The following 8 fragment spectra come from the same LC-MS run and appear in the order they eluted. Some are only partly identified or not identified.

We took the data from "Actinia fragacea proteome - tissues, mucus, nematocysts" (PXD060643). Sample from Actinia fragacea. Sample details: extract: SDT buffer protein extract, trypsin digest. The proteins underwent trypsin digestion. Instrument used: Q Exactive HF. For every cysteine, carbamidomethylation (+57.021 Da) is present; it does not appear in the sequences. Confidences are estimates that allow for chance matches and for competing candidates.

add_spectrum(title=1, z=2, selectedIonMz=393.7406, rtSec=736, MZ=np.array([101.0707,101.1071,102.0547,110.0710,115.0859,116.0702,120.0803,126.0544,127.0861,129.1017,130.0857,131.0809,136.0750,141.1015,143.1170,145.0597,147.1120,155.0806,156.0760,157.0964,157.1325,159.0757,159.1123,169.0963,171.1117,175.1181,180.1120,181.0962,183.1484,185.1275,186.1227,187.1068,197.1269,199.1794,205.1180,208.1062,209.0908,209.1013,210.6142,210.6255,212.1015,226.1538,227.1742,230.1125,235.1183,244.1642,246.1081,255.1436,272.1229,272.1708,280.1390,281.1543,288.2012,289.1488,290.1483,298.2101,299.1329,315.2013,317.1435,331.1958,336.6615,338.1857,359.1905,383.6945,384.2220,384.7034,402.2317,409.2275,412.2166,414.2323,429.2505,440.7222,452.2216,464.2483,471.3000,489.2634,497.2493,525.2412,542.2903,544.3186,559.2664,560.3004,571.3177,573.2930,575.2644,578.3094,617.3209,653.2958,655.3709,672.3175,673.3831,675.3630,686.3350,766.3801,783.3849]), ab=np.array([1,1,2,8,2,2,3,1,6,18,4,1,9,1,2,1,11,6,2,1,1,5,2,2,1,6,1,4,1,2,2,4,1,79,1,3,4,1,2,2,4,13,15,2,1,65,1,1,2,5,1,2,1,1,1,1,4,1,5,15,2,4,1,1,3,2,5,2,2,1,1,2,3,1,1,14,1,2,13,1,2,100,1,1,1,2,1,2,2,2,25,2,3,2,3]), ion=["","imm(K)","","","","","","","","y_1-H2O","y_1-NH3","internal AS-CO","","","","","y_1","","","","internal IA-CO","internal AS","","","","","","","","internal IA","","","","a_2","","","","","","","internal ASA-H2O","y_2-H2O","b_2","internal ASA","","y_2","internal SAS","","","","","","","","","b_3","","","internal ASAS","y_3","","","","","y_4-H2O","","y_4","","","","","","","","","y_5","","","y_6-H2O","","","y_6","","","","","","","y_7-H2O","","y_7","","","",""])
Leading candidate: IIASASPK
Probability: 99%
Could also be: -
PTMs: none
Error: +2.5 ppm
Backbone bonds with an ion: 7 of 7

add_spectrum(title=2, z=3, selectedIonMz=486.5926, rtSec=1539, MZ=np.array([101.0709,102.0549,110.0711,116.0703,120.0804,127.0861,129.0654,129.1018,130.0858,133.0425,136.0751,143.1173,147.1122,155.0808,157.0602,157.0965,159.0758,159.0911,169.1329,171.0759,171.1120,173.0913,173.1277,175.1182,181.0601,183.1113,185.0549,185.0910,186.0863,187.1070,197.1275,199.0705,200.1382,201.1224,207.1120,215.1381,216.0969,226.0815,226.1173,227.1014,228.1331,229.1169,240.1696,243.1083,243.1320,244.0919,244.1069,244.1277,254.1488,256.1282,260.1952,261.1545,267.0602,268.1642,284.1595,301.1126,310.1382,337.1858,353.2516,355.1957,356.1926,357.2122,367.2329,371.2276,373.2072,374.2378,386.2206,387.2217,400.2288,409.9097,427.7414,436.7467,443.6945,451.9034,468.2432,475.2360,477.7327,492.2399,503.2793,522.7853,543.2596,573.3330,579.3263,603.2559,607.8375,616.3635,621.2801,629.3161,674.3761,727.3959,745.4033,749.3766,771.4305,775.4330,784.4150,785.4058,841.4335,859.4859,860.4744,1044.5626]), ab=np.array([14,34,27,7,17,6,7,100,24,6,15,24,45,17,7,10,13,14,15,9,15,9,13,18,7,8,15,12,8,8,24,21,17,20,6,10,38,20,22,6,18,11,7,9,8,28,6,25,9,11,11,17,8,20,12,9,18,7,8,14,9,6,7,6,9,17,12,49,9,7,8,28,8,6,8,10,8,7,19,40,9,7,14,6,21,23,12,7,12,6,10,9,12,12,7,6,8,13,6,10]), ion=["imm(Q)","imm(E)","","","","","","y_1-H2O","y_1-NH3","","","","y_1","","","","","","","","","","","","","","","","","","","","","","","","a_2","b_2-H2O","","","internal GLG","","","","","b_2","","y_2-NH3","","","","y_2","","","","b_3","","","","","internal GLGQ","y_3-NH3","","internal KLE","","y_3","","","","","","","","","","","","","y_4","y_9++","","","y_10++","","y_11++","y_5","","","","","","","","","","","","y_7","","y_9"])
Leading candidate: NEGLGQDKLELNK
Probability: 99%
Could also be: -
PTMs: none
Error: +2.6 ppm
Backbone bonds with an ion: 9 of 12

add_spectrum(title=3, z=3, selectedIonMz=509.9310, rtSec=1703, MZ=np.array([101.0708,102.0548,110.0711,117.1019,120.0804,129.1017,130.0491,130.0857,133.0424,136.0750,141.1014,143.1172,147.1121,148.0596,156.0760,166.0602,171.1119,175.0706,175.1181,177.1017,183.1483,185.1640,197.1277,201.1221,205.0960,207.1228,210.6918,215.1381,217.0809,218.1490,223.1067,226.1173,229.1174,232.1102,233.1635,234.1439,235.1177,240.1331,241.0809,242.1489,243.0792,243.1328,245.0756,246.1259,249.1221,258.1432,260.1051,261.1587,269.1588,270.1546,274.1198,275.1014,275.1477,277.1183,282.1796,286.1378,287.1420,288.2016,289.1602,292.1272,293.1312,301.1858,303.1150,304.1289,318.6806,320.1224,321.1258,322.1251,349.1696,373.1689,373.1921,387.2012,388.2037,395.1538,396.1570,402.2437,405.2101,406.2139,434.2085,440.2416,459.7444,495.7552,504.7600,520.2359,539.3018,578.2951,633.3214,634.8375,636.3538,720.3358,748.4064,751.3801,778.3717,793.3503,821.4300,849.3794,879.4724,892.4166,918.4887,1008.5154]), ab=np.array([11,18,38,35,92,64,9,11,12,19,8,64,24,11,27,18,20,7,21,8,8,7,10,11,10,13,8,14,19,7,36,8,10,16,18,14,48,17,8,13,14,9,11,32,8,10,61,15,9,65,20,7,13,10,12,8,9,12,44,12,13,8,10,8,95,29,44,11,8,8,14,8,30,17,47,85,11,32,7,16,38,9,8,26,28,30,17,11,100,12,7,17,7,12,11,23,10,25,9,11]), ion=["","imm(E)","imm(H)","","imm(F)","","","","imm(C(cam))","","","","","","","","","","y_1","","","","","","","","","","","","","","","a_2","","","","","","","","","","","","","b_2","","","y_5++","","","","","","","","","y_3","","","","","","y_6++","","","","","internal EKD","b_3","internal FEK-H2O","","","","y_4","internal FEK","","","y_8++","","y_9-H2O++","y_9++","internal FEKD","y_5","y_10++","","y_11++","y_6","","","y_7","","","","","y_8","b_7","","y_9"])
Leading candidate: VCIFEKDPHLGGR
Probability: 75%
Could also be: -

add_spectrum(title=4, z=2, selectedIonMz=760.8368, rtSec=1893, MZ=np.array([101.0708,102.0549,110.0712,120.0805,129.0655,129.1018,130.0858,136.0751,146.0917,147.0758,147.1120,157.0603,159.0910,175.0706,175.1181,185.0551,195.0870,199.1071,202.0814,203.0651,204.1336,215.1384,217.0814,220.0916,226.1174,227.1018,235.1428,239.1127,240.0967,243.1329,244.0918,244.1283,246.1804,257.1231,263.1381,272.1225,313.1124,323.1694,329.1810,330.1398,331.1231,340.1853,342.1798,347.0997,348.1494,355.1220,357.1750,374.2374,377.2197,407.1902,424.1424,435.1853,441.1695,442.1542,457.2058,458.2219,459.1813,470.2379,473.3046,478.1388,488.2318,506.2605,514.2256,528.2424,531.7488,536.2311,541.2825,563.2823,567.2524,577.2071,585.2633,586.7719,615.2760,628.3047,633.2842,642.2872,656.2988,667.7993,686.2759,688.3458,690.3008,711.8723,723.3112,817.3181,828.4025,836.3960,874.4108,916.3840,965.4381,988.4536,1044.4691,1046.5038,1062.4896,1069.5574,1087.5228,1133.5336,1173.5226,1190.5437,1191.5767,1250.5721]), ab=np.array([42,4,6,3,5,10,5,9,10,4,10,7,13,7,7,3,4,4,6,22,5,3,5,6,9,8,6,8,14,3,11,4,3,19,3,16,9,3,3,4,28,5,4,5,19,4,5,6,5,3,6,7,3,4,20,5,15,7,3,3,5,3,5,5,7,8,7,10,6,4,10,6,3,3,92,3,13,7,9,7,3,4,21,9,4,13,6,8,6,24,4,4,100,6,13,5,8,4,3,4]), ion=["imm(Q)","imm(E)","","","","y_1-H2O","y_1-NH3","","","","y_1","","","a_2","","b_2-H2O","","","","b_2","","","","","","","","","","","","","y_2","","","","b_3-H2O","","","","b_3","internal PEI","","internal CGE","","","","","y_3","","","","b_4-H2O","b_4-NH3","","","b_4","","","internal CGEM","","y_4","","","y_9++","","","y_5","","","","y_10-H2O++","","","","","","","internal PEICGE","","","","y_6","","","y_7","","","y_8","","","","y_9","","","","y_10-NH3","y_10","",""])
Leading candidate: SDQQPEICGEMVK
Probability: 99%
Could also be: -
PTMs: only the fixed ones
Error: -3.7 ppm
Backbone bonds with an ion: 11 of 12

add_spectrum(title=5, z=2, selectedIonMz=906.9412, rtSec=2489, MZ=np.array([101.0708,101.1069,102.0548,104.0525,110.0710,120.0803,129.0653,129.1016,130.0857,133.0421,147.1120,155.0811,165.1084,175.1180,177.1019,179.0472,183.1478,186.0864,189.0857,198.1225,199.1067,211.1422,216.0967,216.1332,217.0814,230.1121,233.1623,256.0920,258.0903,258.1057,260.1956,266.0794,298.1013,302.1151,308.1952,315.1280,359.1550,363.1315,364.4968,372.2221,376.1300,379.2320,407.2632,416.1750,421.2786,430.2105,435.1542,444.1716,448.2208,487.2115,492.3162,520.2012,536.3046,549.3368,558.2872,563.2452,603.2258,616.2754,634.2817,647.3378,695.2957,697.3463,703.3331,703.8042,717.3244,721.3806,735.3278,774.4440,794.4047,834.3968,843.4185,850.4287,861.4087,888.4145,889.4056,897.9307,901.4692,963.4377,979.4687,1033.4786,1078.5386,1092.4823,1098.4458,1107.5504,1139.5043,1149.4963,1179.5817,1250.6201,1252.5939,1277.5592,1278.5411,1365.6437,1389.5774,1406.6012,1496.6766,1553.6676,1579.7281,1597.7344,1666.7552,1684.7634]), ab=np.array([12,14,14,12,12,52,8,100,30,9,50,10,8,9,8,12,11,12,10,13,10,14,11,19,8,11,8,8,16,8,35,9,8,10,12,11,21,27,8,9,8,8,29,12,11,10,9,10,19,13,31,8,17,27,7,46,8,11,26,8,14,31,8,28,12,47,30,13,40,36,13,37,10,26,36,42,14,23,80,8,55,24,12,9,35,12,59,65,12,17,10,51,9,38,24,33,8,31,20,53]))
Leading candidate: not identified

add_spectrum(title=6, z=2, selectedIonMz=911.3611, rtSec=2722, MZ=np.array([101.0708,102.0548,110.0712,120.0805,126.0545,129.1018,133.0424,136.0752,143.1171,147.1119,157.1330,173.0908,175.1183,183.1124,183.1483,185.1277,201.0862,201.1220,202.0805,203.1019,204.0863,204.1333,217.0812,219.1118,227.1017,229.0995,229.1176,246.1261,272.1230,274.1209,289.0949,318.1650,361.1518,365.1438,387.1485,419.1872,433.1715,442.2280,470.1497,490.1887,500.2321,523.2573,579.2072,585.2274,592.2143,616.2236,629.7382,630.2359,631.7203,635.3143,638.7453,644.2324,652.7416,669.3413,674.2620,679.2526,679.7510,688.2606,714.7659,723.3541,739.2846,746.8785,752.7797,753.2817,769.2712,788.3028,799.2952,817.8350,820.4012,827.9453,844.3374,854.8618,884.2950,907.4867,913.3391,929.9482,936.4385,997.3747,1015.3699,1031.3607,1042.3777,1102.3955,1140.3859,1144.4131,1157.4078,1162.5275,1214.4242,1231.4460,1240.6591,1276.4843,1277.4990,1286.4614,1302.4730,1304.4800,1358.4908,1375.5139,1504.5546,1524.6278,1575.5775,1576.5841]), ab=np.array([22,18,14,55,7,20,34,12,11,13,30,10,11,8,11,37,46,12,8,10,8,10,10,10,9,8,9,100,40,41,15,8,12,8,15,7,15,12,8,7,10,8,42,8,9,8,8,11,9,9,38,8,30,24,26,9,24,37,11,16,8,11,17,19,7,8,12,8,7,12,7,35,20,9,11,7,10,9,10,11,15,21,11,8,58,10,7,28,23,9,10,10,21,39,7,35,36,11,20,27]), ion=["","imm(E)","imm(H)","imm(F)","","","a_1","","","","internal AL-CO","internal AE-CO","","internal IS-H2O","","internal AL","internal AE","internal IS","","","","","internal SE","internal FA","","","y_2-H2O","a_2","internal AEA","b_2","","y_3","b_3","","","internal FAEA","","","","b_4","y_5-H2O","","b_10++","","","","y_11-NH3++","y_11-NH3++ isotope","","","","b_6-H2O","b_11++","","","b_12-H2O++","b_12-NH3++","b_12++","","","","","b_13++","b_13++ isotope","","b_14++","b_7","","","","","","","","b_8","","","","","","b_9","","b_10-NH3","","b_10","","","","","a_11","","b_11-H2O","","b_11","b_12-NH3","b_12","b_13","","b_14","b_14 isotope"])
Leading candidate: CISEGDHNEDFAEALD
Probability: 99%
Could also be: -
PTMs: only the fixed ones
Error: -4.5 ppm
Backbone bonds with an ion: 11 of 15

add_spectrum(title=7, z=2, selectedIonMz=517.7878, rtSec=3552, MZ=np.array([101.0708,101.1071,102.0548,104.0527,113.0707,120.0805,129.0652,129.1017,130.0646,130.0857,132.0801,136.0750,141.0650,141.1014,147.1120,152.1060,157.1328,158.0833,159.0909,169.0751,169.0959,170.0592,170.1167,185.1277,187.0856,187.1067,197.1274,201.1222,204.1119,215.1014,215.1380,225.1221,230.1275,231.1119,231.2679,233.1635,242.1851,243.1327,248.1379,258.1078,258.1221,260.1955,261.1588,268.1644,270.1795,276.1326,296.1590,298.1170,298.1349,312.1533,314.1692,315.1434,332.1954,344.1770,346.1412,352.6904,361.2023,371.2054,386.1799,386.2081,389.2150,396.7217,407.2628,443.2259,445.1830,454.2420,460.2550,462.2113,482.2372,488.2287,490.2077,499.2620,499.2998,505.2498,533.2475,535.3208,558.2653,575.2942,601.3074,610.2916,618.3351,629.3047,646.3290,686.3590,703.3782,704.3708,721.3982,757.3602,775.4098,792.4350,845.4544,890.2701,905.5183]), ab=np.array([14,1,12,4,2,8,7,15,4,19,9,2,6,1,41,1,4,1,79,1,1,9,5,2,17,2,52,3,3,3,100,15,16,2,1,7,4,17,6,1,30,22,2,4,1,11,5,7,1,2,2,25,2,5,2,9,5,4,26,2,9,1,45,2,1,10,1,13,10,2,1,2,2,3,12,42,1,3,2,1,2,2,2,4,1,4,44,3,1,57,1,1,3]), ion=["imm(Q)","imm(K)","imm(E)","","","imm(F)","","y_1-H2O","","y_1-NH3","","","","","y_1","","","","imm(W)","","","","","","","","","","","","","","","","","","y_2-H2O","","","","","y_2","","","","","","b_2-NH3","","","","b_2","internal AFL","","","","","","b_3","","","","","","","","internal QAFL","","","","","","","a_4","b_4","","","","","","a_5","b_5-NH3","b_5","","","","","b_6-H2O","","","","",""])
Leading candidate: WQAFLELK
Probability: 99%
Could also be: -
PTMs: none
Error: +1.3 ppm
Backbone bonds with an ion: 6 of 7

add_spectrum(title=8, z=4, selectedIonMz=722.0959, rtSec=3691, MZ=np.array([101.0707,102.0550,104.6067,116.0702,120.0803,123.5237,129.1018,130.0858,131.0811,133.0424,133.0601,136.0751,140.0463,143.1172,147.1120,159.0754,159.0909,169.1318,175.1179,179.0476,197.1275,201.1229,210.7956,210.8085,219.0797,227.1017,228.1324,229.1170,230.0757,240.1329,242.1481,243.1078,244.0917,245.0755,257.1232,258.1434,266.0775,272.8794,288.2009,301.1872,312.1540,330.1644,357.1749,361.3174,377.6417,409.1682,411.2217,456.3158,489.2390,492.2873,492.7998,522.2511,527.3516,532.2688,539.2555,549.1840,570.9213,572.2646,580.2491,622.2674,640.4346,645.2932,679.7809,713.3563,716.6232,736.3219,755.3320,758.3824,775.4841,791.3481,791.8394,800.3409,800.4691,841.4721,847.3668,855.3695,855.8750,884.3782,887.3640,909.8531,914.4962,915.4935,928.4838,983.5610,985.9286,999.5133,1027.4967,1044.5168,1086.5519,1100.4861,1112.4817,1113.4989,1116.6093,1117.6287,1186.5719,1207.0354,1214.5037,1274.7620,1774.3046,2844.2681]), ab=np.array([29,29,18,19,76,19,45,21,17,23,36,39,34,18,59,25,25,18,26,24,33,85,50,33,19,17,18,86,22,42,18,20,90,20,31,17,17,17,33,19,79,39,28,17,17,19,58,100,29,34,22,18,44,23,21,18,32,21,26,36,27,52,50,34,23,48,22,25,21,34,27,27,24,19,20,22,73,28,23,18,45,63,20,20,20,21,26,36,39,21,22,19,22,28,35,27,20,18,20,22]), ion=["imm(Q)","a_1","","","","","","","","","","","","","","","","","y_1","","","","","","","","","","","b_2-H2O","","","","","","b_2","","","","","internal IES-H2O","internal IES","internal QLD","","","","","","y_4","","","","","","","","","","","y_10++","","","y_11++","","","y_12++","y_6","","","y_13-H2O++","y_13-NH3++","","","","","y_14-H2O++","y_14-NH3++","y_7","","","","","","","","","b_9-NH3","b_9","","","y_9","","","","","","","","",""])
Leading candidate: EKIESLNTEIQQLDMDLEEHQGER at M+1
Probability: 75%
Could also be: EKIESLNTEIQ(+0.98)QLDMDLEEHQGER (10%)
Either deamidation, or the instrument picked a heavier isotope.